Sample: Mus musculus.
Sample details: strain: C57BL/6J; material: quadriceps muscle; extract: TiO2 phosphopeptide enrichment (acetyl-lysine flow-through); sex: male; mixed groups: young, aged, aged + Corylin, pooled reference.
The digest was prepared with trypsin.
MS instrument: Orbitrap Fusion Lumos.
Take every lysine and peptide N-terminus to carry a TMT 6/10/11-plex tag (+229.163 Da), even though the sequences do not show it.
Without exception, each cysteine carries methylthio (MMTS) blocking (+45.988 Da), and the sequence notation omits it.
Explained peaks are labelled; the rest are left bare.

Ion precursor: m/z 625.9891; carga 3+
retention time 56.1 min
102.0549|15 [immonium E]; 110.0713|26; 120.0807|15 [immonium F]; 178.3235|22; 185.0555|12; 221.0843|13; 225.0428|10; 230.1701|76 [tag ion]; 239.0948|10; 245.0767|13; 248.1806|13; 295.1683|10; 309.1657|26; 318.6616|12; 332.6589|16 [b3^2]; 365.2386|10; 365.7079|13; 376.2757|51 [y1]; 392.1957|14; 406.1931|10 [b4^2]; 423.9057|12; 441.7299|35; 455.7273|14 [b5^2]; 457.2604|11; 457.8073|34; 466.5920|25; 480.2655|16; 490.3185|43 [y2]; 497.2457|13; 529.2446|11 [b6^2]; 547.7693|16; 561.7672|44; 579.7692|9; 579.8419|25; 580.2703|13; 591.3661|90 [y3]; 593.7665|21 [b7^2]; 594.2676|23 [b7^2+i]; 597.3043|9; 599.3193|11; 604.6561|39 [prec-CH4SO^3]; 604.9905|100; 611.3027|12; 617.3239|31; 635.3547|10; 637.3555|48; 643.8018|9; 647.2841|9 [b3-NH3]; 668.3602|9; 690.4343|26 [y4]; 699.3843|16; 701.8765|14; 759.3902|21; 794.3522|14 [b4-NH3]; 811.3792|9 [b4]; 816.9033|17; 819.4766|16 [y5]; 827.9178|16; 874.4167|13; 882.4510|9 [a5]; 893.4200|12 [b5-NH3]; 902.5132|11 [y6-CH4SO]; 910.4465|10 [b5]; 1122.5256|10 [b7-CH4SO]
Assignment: RCEFVM(+15.99)EVTNK
Estimated probability: 99%
Could also be: n/a
PTMs: oxidation on M6
Molecular formula: C74[13C]8H136N18[15N]2O23S3
Calculated mass: 1874.9458 Da
Precursor error: -0.2 ppm
Share of listed intensity explained: 41%
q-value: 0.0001
Protein match: UTP--glucose-1-phosphate uridylyltransferase (Ugp2, Q91ZJ5)
Taxon: Mus musculus
Measured neutral mass: 1874.945 Da
Order not shown by the fragments: R1-E3